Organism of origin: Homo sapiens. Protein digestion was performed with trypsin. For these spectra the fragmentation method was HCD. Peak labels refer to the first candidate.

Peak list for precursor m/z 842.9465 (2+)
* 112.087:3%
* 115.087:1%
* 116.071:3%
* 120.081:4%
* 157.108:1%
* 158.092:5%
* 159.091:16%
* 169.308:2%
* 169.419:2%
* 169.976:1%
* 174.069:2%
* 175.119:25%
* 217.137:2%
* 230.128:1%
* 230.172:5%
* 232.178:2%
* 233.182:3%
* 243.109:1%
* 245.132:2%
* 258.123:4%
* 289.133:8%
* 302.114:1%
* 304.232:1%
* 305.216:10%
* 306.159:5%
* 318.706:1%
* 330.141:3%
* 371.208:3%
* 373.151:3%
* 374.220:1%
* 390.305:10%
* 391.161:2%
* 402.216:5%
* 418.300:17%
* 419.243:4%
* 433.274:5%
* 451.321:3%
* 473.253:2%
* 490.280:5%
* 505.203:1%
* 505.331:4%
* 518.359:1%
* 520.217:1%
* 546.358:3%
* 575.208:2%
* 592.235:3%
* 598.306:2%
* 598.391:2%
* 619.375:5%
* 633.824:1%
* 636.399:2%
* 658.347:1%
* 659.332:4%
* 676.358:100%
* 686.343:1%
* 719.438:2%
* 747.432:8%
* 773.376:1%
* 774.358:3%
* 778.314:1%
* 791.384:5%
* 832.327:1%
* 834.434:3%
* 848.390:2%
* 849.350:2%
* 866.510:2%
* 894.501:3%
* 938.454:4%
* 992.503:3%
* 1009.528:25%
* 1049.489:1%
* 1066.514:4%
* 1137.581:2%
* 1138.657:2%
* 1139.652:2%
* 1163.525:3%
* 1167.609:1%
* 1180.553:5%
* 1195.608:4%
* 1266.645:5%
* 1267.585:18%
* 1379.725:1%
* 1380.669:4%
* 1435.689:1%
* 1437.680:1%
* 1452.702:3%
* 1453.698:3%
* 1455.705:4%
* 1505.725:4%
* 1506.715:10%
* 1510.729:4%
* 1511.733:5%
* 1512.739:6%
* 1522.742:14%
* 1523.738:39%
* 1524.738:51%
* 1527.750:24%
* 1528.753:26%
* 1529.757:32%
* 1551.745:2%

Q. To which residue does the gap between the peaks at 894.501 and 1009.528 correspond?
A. It works out to 115.027, which fits aspartate (D) (residue mass 115.027).

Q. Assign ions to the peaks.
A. y1 at 175.119, y2 at 306.159, y3 at 419.243, y4 at 490.280, y5 at 676.358, y6 at 791.384, y7 at 938.454, y8 at 1066.514, y9 at 1180.553, y10 at 1267.585, b1 at 418.300, b2 at 505.331, b3 at 619.375, b4 at 747.432, b5 at 894.501, b6 at 1009.528, b7 at 1195.608, b8 at 1266.645, b9 at 1379.725, y1-H2O at 157.108, y1-NH3 at 158.092, y2-NH3 at 289.133, y3-NH3 at 402.216, y4-NH3 at 473.253, y5-NH3 at 659.332, y6-H2O at 773.376, y6-NH3 at 774.358, y8-NH3 at 1049.489, y9-NH3 at 1163.525, b6-NH3 at 992.503, a1 at 390.305, a4 at 719.438, a5 at 866.510, a7 at 1167.609, prec-NH3++ at 834.434, internal LM-CO at 217.137, internal WA-CO at 230.128, internal NQ at 243.109, internal LM at 245.132, internal WA at 258.123, internal DW at 302.114, internal SNQ at 330.141, internal WAL at 371.208, internal DWA at 373.151, internal QFD at 391.161, internal NQFD at 505.203, internal FDWA at 520.217, Imm-R-NH3 at 112.087, Imm-F at 120.081, Imm-W at 159.091, tag ion at 305.216

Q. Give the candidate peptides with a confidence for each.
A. [TMTpro]-ISNQFDWALMR (prob. 0.99)

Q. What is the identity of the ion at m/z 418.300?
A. m/z 418.300 corresponds to b1, i.e. the first residue (I), charge 1+.

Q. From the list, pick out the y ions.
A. y1, y2, y3, y4, y5, y6, y7, y8, y9 and y10.

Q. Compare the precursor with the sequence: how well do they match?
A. Using the theoretical m/z of 842.9437, one obtains an error of +3.4 ppm.